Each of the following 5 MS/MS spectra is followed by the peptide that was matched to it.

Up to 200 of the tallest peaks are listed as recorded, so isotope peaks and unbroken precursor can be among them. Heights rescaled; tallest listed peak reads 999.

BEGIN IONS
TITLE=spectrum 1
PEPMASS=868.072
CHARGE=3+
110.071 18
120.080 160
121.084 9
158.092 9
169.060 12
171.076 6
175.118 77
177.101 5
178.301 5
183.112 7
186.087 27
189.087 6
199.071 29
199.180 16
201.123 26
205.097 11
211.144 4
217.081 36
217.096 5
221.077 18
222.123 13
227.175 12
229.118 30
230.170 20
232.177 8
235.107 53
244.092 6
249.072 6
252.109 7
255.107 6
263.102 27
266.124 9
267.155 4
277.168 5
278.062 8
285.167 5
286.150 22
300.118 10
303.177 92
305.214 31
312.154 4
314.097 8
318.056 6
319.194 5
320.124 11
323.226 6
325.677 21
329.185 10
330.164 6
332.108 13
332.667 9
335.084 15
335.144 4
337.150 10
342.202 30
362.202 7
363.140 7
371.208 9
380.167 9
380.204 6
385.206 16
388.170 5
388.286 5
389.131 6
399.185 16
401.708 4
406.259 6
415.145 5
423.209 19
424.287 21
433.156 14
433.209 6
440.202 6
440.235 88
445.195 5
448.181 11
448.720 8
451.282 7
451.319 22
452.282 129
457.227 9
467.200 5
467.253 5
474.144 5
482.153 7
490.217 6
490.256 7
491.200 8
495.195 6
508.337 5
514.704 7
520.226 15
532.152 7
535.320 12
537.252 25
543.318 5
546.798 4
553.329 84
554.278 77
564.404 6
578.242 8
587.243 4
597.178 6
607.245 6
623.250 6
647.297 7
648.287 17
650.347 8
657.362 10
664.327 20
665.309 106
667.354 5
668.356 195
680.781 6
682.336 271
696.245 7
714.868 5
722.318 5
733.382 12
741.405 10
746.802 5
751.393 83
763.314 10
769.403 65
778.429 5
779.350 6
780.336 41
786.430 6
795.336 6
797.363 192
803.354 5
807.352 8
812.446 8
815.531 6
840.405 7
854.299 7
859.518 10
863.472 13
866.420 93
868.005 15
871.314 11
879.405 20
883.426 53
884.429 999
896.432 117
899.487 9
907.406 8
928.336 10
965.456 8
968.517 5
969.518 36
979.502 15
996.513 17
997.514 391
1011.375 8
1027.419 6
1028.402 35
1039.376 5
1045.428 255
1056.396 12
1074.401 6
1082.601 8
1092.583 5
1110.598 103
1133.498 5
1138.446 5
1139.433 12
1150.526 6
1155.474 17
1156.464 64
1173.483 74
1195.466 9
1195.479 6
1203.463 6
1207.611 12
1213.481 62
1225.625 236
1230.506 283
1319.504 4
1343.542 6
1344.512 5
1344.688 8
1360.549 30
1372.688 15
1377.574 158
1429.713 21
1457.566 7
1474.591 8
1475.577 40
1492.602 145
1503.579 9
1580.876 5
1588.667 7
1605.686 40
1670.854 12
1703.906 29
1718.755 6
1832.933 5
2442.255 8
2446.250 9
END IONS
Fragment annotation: y1 175.118, y2 303.177, y3 440.235, y4 554.278, y5 682.336, y6 797.363, y6^2+ 399.185, y7 896.432, y7^2+ 448.720, y8 1045.428, y9 1173.483, y9^2+ 587.243, y10 1230.506, y11 1377.574, y12 1492.602, y12^2+ 746.802, y13 1605.686, y13^2+ 803.354, y14 1718.755, b1 452.282, b2 553.329, b3 668.356, b4 769.403, b5 884.429, b6 997.514, b7 1110.598, b8 1225.625, b9 1372.688, b10 1429.713, y1-NH3 158.092, y2-H2O 285.167, y2-NH3 286.150, y3-NH3 423.209, y4-NH3 537.252, y5-NH3 665.309, y6-H2O 779.350, y6-NH3 780.336, y7-NH3 879.405, y7-NH3^2+ 440.202, y8-H2O 1027.419, y8-NH3 1028.402, y8-NH3^2+ 514.704, y9-H2O 1155.474, y9-NH3 1156.464, y9-H2O^2+ 578.242, y10-NH3 1213.481, y10-NH3^2+ 607.245, y11-NH3 1360.549, y11-NH3^2+ 680.781, y12-H2O 1474.591, y12-NH3 1475.577, y13-NH3 1588.667, b2-H2O 535.320, b3-H2O 650.347, b4-H2O 751.393, b5-H2O 866.420, b6-H2O 979.502, b7-H2O 1092.583, b8-H2O 1207.611, a1 424.287, a4 741.405, a6 969.518, a7 1082.601, FG-CO internal 177.101, GQ internal 186.087, TD-CO internal 189.087, TD-H2O internal 199.071, LL-CO internal 199.180, DL-CO internal 201.123, FG internal 205.097, TD internal 217.081, C[+45.9877]V-CO internal 221.077, LL internal 227.175, DL internal 229.118, DF-CO internal 235.107, DQ internal 244.092, C[+45.9877]V internal 249.072, NH internal 252.109, DF internal 263.102, HQ internal 266.124, QC[+45.9877] internal 278.062, TDL-H2O internal 312.154, DTD-H2O internal 314.097, DFG internal 320.124, TDL internal 330.164, DTD internal 332.108, GQC[+45.9877] internal 335.084, DLL internal 342.202, QNH internal 380.167, TDTD internal 433.156, LDFG internal 433.209, DTDL internal 445.195, DFGQ internal 448.181, DLLD internal 457.227, FGQC[+45.9877] internal 482.153, DQNH internal 495.195, immonium H 110.071, immonium F 120.080, tag ion 305.214, immonium F M+1 121.084
Proposed peptide: [+304.2071]-FTDTDLLDFGQC[+45.9877]VDQNHQR, 90%
Protein's organism: Mus musculus

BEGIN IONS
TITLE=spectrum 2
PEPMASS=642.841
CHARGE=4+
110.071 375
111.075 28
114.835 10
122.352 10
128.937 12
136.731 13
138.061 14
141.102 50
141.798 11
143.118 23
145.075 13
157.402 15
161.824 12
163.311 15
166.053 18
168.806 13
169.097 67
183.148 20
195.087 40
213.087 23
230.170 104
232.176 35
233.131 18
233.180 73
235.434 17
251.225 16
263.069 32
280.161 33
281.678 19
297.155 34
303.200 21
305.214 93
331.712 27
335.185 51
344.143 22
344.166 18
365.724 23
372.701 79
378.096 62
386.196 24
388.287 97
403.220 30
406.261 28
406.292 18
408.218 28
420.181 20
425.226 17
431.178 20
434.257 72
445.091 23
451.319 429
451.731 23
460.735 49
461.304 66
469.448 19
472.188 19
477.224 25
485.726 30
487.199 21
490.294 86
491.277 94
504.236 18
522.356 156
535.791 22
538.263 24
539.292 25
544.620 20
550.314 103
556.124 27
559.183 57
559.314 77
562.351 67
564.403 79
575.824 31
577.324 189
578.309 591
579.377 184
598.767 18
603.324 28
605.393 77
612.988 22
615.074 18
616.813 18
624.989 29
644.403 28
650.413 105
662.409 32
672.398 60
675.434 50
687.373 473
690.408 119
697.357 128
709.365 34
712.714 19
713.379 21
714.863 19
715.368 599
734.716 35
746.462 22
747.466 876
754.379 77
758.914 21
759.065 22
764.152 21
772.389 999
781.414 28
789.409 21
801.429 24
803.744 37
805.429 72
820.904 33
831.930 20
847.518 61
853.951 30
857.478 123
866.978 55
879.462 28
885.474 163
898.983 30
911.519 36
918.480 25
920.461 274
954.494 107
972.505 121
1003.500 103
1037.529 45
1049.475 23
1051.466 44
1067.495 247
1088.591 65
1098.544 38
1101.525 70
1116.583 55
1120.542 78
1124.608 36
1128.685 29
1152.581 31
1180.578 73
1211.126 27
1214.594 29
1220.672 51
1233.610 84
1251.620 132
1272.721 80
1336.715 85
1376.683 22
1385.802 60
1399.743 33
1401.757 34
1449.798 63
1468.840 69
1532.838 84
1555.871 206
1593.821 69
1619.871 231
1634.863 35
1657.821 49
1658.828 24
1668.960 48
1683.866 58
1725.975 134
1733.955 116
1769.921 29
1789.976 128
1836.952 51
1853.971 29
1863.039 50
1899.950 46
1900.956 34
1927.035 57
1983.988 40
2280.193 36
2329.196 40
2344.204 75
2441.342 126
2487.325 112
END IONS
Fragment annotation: y1 451.319, y2 522.356, y5 911.519, y9 1336.715, y10 1449.798, y12 1683.866, y13^2+ 898.983, y14 1853.971, b1 434.257, b2 491.277, b3 578.309, b4 715.368, b5 772.389, b6 885.474, b7 972.505, b9^2+ 616.813, b13 1657.821, b15 1899.950, y3-CH4SO 605.393, y4-NH3 781.414, y5-CH4SO 847.518, y9-CH4SO 1272.721, y10-CH4SO 1385.802, y11-CH4SO 1532.838, y12-CH4SO 1619.871, y13-CH4SO^2+ 866.978, y14-CH4SO 1789.976, y14-NH3 1836.952, y14-H2O^2+ 918.480, y15-CH4SO 1927.035, b4-H2O 697.357, b5-H2O 754.379, b7-H2O 954.494, b8-H2O 1101.525, b11-NH3^2+ 714.863, b13-CH4SO 1593.821, b13-NH3^2+ 820.904, a1 406.261, a3 550.314, a4 687.373, a6 857.478, immonium H 110.071, tag ion 305.214, immonium H M+1 111.075, b13 M+1 1658.828, b15 M+1 1900.956
Proposed peptide: [TMTpro]-EGSHGLSM[Oxidation]LGRPDIEM[Oxidation]AK[TMTpro], 99%
Protein's organism: Mus musculus

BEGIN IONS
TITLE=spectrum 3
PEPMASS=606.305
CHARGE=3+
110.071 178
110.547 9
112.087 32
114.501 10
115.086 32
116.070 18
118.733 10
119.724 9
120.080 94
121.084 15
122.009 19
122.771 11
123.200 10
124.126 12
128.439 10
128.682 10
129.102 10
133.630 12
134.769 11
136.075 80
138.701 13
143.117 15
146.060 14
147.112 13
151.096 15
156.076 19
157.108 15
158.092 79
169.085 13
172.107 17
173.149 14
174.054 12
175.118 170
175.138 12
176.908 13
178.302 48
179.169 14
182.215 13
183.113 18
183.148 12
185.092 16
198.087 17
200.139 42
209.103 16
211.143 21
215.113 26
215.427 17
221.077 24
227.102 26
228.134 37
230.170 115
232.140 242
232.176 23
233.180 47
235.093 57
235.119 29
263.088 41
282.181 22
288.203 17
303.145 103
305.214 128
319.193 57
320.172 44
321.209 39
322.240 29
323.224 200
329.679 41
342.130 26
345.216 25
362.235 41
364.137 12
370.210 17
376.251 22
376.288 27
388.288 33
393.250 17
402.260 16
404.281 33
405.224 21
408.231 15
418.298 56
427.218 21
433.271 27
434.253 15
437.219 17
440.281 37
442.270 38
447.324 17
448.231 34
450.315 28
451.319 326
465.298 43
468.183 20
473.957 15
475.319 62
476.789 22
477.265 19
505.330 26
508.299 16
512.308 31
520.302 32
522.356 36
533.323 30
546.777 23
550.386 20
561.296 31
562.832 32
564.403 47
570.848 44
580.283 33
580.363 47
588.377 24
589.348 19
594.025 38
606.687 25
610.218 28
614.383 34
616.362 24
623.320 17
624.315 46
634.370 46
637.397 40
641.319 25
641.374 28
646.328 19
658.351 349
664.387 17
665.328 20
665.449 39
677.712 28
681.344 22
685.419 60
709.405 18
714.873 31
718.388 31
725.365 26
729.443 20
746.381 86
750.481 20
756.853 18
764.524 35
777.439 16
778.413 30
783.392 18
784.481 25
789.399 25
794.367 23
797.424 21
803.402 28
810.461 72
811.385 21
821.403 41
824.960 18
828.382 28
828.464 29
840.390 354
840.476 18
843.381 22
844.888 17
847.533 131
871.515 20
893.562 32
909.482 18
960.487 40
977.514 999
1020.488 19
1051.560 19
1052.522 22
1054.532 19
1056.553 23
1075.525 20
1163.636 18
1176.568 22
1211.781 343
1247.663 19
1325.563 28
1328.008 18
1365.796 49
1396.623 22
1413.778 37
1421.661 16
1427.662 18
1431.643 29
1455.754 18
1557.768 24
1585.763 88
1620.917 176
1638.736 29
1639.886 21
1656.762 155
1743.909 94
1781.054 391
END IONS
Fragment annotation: y1 175.118, y2 232.140, y5 561.296, y6 658.351, y6^2+ 329.679, y8 977.514, y9^2+ 546.777, b1 362.235, b2 475.319, b3 624.315, b4 725.365, b5 840.390, b7^2+ 580.283, b11 1585.763, y1-H2O 157.108, y1-NH3 158.092, y2-NH3 215.113, y6-NH3 641.319, y7-NH3 797.424, y8-NH3 960.487, y9-NH3 1075.525, y10-NH3 1176.568, y11-NH3 1325.563, a2 447.324, a11 1557.768, LC[+45.9877]T internal 364.137, PSLE internal 427.218, immonium R-NH3 112.087, immonium Y 136.075, tag ion 305.214
Proposed peptide: [+304.2071]-GLC[+45.9877]TDYRPSLEGR, 90%
Protein's organism: Mus musculus

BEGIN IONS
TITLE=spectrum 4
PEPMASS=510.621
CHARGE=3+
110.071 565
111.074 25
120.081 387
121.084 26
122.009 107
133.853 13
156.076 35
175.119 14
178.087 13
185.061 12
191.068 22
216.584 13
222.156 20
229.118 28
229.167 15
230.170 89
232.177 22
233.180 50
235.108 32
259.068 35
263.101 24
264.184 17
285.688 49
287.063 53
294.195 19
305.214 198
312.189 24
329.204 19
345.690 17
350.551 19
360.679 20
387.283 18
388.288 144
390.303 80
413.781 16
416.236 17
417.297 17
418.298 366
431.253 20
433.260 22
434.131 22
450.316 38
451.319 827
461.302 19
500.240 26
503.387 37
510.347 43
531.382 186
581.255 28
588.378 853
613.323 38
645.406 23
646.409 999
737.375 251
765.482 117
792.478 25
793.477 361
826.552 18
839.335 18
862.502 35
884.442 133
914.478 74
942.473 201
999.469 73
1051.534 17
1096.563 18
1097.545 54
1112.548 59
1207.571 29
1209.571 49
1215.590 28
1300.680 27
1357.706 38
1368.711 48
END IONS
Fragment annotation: y1 451.319, y2 588.378, y3 737.375, y4 884.442, y5 999.469, y5^2+ 500.240, y6 1112.548, b1 418.298, b2 531.382, b3 646.409, b4 793.477, b5 942.473, y3-NH3^2+ 360.679, a1 390.303, a2 503.387, a4 765.482, a5 914.478, ID internal 229.118, DF-CO internal 235.108, C[+45.9877]H-CO internal 259.068, DF internal 263.101, C[+45.9877]H internal 287.063, FC[+45.9877]H internal 434.131, immonium H 110.071, immonium F 120.081, tag ion 305.214, immonium H M+1 111.074, immonium F M+1 121.084
Proposed peptide: [+304.2071]-LIDFC[+45.9877]HK[+304.2071], 90%

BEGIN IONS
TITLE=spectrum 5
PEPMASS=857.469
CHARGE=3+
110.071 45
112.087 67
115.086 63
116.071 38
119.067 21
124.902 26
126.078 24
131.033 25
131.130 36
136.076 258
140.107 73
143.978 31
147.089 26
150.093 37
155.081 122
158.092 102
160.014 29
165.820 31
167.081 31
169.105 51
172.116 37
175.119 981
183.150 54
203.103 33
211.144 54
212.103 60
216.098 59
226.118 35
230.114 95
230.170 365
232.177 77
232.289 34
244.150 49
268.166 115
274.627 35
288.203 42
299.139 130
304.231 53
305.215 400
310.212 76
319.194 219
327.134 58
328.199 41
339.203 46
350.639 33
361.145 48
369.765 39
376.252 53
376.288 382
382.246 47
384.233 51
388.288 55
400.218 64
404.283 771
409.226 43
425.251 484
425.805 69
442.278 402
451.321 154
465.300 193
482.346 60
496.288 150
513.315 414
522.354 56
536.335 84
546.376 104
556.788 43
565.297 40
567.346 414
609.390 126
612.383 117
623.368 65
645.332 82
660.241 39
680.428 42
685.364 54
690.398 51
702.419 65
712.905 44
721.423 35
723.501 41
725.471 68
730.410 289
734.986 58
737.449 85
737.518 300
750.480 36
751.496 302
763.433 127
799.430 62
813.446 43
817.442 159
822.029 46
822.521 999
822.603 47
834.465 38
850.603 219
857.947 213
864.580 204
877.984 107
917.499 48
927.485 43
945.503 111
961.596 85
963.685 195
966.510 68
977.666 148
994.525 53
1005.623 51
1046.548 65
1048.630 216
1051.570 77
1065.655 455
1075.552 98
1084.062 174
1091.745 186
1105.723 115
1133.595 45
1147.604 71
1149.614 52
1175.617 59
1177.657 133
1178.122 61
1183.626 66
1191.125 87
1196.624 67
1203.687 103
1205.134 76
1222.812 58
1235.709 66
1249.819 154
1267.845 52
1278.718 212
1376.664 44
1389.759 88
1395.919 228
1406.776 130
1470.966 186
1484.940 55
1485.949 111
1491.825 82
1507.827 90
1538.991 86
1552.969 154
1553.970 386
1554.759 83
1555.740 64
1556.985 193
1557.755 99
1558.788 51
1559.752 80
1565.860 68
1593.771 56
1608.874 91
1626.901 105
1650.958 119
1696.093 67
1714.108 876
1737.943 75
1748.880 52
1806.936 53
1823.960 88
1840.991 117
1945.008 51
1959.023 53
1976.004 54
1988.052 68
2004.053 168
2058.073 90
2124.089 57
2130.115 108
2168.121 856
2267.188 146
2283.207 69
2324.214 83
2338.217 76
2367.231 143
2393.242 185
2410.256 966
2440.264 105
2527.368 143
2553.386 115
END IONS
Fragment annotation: y1 175.119, y2 288.203, y4 442.278, y5 513.315, y6 612.383, y7 725.471, y8 822.521, y10 1065.655, y15^2+ 813.446, y17 1840.991, y18 2004.053, y19^2+ 1084.062, b1 404.283, b2 567.346, b3 730.410, b4 817.442, b5 945.503, b6 1046.548, b7 1147.604, b12 1748.880, b14 1959.023, b15 2058.073, b18 2283.207, y1-NH3 158.092, y3-NH3 328.199, y4-NH3 425.251, y5-NH3 496.288, y9-NH3 961.596, y10-NH3 1048.630, y12-NH3 1278.718, y13-NH3 1406.776, y14-NH3 1507.827, y15-NH3 1608.874, y17-NH3 1823.960, y19-NH3^2+ 1075.552, b4-H2O 799.430, b5-H2O 927.485, b18-NH3^2+ 1133.595, a1 376.288, a3 702.419, PG internal 155.081, PL-CO internal 183.150, TT internal 203.103, PL internal 211.144, QT-H2O internal 212.103, SQ internal 216.098, APG internal 226.118, QT internal 230.114, VAP internal 268.166, YY-CO internal 299.139, PLV internal 310.212, YY internal 327.134, APGI internal 339.203, immonium R-NH3 112.087, immonium Y 136.076, tag ion 305.215
Proposed peptide: [TMTpro]-VYYSQTTQTESRPLVAPGIR, 99%
Protein's organism: Mus musculus

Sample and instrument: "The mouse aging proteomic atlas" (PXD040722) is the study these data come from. This sample is of Mus musculus origin. Tissue pulverised in liquid nitrogen; whole-tissue lysate in Laemmli buffer or low-soluble fraction after SDS/water washes; S-Trap trypsin digestion, TMT16plex labelling, high-pH RP fractionation; nano-LC C18 on Orbitrap Fusion Lumos, positive DDA. The proteins were cleaved with trypsin. Data acquired on Orbitrap Fusion Lumos.